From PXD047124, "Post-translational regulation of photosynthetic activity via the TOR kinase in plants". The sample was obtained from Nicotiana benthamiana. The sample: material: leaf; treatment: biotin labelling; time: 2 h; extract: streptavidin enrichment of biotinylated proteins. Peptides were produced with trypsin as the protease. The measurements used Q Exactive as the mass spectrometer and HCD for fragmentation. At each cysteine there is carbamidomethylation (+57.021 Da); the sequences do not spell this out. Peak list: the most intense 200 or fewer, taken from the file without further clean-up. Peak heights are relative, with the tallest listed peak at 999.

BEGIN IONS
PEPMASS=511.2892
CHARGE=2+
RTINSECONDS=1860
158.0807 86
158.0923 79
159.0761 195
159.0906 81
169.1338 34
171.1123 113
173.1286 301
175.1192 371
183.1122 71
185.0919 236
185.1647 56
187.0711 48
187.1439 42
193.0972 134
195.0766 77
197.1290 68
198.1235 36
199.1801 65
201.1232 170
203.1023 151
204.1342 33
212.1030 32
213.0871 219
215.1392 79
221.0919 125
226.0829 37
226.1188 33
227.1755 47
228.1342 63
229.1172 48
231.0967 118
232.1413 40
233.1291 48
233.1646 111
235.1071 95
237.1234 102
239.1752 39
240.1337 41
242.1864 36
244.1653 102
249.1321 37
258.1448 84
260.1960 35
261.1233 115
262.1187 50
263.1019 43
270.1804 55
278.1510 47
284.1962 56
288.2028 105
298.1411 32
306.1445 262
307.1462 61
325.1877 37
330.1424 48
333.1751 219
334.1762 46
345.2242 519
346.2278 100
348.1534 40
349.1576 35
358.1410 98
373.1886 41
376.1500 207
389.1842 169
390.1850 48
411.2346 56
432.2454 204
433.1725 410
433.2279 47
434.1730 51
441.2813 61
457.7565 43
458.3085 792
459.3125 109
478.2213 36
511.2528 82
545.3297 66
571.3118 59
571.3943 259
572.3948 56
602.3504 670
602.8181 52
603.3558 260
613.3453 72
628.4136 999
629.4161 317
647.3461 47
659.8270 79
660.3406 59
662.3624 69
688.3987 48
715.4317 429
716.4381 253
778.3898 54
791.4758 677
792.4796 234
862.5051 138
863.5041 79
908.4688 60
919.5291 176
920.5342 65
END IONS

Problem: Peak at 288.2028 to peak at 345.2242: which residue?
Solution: The distance between the peaks is 57.0214, which fits the residue mass of glycine (G), 57.0215.

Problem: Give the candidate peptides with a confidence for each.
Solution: ETYGLLGLR
Confidence in the match: 99%

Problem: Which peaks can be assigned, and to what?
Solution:
175.12 → y1
288.20 → y2
345.22 → y3
458.31 → y4
571.39 → y5
628.41 → y6
791.48 → y7
231.10 → b2
158.09 → y1-NH3
441.28 → y4-NH3
213.09 → b2-H2O
376.15 → b3-H2O
433.17 → b4-H2O
203.10 → a2
171.11 → int. GL
193.10 → int. YG-CO
199.18 → int. LL-CO
221.09 → int. YG
227.18 → int. LL
284.20 → int. GLL
334.18 → int. YGL
346.23 → y3 13C
434.17 → b4-H2O 13C
459.31 → y4 13C
572.39 → y5 13C
629.42 → y6 13C
792.48 → y7 13C

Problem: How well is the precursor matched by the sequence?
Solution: The error is +3.4 ppm relative to the theoretical m/z of 511.2875.

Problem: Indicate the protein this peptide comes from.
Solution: Obg-like ATPase 1 (LOC104249722, A0A1U7YRC2, Nicotiana sylvestris), residues 327 to 335 (other genes whose proteins hold it: 1).

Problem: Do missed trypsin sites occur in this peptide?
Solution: Zero missed sites.

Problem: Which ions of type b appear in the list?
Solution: b2.